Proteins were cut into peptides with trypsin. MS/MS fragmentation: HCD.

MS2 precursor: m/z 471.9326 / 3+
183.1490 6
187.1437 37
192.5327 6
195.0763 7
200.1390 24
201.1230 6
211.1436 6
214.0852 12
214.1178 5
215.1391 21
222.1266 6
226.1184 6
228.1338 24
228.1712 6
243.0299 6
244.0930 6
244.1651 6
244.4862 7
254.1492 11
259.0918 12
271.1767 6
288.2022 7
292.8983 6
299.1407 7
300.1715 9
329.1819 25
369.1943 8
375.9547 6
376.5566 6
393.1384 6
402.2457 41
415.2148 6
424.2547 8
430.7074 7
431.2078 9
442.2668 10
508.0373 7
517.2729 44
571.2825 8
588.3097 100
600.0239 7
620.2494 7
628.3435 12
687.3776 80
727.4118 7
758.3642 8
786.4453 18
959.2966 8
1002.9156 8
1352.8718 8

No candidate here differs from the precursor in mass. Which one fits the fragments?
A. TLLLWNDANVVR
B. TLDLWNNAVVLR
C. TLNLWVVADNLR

The answer is TLNLWVVADNLR, option C. Matched b and y ions by option: 1 for A, 2 for B and 11 for C.

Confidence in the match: confident, 99%
Fragment ions: 588.3097 = y5; 687.3776 = y6; 517.2729 = y4; 402.2457 = y3; 187.1437 = a2; 329.1819 = b3; 200.1390 = internal LN-CO; 228.1338 = internal LN; 215.1391 = b2; 786.4453 = y7; 628.3435 = b5; 442.2668 = b4; 300.1715 = internal LW; 571.2825 = y5-NH3; 424.2547 = b4-H2O; 288.2022 = y2; 727.4118 = b6; 271.1767 = y2-NH3